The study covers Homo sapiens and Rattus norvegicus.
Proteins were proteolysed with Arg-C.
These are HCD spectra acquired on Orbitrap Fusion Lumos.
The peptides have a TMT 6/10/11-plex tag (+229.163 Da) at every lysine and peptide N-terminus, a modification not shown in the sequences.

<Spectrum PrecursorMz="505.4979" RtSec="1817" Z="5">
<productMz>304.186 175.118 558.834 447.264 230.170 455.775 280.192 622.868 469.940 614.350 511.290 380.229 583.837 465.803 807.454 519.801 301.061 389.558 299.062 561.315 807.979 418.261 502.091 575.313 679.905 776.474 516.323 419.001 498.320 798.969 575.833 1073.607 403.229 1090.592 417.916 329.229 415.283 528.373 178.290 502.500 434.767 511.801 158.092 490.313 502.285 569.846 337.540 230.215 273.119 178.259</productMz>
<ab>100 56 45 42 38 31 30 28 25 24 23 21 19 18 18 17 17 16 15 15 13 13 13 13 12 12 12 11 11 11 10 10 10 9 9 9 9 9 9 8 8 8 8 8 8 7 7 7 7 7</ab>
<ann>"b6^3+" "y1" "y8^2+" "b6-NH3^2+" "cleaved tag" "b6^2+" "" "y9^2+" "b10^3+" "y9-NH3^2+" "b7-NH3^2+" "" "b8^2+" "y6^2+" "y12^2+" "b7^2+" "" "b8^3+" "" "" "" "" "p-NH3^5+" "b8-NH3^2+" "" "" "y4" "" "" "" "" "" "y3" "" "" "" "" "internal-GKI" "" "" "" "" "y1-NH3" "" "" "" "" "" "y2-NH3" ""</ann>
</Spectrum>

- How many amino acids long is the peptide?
  18 residues in total.

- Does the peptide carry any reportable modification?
  Nope.

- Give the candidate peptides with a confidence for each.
  VGRRPDQQLQGEGKIIDR (confidence 0.99)

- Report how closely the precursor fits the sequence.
  Expected m/z 505.4962; deviation +3.3 ppm.

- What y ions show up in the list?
  y1, y3, y4, y6, y8, y9 and y12.